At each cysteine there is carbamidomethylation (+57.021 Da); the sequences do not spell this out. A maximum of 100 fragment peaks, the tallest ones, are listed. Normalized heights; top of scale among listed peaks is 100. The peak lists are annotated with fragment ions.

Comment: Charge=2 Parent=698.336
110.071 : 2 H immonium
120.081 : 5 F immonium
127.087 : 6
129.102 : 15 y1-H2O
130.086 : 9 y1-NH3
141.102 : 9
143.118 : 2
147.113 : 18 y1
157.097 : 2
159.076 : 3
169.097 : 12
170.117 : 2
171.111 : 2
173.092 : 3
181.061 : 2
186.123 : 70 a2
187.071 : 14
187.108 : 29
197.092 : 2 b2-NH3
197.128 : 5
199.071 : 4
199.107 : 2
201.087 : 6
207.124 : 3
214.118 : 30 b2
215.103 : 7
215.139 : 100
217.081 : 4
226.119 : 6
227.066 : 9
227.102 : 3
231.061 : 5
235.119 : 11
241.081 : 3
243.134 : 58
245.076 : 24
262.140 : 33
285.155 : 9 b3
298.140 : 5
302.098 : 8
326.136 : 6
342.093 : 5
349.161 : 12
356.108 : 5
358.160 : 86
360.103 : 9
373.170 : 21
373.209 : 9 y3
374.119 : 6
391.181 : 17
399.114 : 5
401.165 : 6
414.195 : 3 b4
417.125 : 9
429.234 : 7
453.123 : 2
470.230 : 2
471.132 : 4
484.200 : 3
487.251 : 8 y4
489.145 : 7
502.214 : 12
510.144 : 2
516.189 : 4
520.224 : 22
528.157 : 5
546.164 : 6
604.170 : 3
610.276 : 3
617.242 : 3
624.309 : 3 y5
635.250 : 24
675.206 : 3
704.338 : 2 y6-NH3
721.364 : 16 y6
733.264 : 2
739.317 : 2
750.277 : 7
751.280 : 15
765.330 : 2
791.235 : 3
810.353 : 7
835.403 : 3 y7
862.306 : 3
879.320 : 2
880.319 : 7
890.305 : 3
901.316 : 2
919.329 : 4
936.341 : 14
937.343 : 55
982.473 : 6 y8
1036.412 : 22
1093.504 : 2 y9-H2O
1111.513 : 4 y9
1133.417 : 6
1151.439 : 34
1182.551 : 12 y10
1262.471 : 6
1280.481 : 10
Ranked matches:
1) NVAEFNPHNPEK, firm, 99%
PTMs: none; Chemical formula: C61H90N18O20; Backbone bonds with an ion: 9 of 11; Observed mass: 1394.657 Da; Order not fixed by the main ion series: N1-V2, P10-E11

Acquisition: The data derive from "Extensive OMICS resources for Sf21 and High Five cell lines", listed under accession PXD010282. Species in the dataset: Spodoptera frugiperda and Trichoplusia ni. Sample conditions: strain: Sf21; material: cells; extract: tryptic peptides, high pH reversed-phase prefractionated; method: MaxQuant Andromeda peak list, HCD FTMS. The protein sample was treated with trypsin for digestion. The peak lists were processed by MaxQuant, which moves fragments of known charge to their 1+ m/z.